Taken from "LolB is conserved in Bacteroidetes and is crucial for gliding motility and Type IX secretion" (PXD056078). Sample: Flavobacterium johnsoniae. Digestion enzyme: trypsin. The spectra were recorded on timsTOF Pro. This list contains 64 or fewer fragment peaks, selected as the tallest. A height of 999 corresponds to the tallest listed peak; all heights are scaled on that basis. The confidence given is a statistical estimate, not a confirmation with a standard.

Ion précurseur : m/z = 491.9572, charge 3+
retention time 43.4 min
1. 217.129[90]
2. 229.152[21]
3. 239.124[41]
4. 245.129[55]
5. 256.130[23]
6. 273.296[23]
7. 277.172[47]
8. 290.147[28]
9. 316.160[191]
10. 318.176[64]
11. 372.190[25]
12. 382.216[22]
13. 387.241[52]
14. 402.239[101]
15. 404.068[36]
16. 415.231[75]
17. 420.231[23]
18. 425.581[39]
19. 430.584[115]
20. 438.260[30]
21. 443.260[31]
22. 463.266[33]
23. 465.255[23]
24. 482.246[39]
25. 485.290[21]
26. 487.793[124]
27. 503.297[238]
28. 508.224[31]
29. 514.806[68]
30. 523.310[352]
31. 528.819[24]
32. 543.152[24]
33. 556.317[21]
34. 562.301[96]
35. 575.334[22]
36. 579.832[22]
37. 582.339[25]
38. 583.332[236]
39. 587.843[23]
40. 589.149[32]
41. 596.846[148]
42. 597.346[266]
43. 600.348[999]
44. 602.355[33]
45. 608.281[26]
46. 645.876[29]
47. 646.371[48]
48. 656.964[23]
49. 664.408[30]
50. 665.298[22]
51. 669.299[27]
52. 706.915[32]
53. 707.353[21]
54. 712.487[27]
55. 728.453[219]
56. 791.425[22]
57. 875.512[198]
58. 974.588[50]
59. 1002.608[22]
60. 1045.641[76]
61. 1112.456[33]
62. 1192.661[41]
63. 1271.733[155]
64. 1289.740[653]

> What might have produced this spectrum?
AIPFAVFKPTGLGR
Confidence: almost certain, 99%
Could also be: none in contention

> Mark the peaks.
{"y4": 402.239, "y5": 503.297, "y6": 600.348, "y7": 728.453, "y8": 875.512, "y8^2+": 438.260, "y9": 974.588, "y9^2+": 487.793, "y10^2+": 523.310, "y11^2+": 596.846, "y12": 1289.740, "y12^3+": 430.584, "y5-18": 485.290, "y6-18": 582.339, "y10-17^2+": 514.806, "y11-18^2+": 587.843, "y12-18": 1271.733, "b11-18^2+": 556.317, "PF internal": 245.129, "PTG internal": 256.130, "PFAVF internal": 562.301}